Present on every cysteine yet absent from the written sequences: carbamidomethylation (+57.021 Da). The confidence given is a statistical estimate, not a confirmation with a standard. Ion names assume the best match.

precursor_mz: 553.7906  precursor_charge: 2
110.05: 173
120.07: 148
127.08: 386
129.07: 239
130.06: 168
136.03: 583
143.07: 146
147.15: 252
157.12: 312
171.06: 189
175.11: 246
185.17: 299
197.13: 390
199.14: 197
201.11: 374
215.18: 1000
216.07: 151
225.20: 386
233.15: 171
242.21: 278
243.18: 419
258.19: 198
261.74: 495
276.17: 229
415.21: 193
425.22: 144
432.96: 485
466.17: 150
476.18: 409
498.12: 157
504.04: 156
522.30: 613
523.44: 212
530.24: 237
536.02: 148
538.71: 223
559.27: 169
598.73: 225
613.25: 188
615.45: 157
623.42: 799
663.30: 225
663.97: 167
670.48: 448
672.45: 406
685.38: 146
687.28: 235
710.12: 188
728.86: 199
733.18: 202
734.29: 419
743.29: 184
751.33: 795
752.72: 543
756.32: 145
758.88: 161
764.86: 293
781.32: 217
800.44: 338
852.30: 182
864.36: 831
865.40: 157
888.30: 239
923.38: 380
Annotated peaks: 129.07: y1-H2O, 147.15: y1, 215.18: a2, 225.20: b2-H2O, 243.18: b2, 258.19: y2-H2O, 276.17: y2, 432.96: y7²⁺, 476.18: y4, 613.25: b5-H2O, 623.42: y5, 751.33: y6, 864.36: y7, 865.40: y7 isotope
Ranked matches:
* ELLQM[Oxidation]SLEK: 99%
Modifications: oxidation on M5
Monoisotopic mass: 1105.5689 Da
Matched intensity: 33%
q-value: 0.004
Protein: Pre-mRNA-splicing factor CWC25 homolog (CWC25, Q9NXE8)
Location: 165-173
Taxon: Homo sapiens
Measured neutral mass: 1105.567 Da

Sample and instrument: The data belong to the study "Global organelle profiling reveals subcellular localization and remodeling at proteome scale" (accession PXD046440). Species listed for the study: Homo sapiens and Human coronavirus OC43. Sample conditions: strain: HEK293; material: cells. Cleavage enzyme: trypsin. Peptides were fragmented with HCD and the spectra were recorded on Orbitrap Fusion Lumos. Expect fragment mass errors of up to 0.5 m/z.